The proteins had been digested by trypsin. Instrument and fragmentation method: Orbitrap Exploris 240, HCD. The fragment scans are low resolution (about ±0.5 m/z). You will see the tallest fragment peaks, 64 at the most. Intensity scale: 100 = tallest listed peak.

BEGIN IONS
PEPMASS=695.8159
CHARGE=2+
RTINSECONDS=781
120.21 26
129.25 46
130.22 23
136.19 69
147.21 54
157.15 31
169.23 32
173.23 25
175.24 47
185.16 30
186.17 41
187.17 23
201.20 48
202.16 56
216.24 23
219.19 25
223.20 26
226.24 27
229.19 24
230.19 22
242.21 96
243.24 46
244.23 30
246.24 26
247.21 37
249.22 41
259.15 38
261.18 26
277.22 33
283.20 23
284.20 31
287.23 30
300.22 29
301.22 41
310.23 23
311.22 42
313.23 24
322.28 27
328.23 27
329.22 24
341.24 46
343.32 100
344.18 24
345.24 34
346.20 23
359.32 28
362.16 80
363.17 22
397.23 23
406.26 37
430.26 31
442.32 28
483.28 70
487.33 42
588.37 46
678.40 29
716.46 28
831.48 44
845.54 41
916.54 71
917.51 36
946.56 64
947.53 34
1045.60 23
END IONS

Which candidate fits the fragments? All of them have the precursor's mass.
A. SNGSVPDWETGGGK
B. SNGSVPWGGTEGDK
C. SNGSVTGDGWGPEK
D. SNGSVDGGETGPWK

D: SNGSVDGGETGPWK. Count the b and y ions that match: 7 for A, 6 for B, 8 for C and 10 for D.

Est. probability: 99%
Explained peaks:
147.21: y1
430.26: y3
487.33: y4
588.37: y5
831.48: y8
946.56: y9
1045.60: y10
202.16: b2
259.15: b3
346.20: b4
129.25: y1-H2O
185.16: b2-NH3
328.23: b4-H2O
947.53: y9 M+1